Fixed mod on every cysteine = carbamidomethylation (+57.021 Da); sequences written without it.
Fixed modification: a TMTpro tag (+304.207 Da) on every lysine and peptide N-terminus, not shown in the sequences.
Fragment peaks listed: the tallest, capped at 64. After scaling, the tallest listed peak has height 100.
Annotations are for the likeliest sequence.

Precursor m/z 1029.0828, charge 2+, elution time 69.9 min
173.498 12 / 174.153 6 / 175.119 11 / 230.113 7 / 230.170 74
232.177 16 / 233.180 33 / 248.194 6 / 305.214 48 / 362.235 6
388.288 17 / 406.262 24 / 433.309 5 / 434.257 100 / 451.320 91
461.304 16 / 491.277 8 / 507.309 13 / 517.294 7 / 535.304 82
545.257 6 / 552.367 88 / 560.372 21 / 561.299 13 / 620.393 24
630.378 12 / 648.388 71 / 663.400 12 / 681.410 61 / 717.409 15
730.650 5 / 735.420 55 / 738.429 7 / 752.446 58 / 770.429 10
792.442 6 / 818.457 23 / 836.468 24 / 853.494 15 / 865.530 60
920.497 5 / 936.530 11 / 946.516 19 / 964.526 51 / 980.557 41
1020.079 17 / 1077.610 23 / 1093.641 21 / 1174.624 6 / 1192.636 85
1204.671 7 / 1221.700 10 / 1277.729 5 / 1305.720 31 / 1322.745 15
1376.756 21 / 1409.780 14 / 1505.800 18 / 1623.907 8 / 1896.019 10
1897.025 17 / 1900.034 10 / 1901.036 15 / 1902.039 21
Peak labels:
- 451.320: y1 +K
- 552.367: y2 +T
- 681.410: y3 +E
- 752.446: y4 +A
- 865.530: y5 +L
- 980.557: y6 +D
- 1093.641: y7 +L
- 1221.700: y8 +Q
- 1322.745: y9 +T
- 1409.780: y10 +S
- 1623.907: y12 +TL
- 434.257: b1 +E
- 535.304: b2 +T
- 648.388: b3 +L
- 735.420: b4 +S
- 836.468: b5 +T
- 964.526: b6 +Q
- 1077.610: b7 +L
- 1192.636: b8 +D
- 1305.720: b9 +L
- 1376.756: b10 +A
- 1505.800: b11 +E
- 433.309: y1-H2O
- 663.400: y3-H2O
- 1204.671: y8-NH3
- 517.294: b2-H2O
- 630.378: b3-H2O
- 717.409: b4-H2O
- 818.457: b5-H2O
- 946.516: b6-H2O
- 1174.624: b8-H2O
- 406.262: a1
- 507.309: a2
- 620.393: a3
- 936.530: a6
- 1277.729: a9
- 1020.079: parent-H2O++
- 230.113: internal-TQ
- 305.214: whole tag
Hits:
  ETLSTQLDLAETK: 0.99
Modifications: only the fixed ones
Theoretical neutral mass: 2056.1549 Da
Error: -1.9 ppm
Bonds covered: 12 of 12
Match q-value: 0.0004
Protein's organism: Rattus norvegicus

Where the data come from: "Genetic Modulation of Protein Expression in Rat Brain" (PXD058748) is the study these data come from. Organism: Rattus norvegicus. The protein sample was treated with trypsin for digestion. These are HCD spectra acquired on Orbitrap Fusion.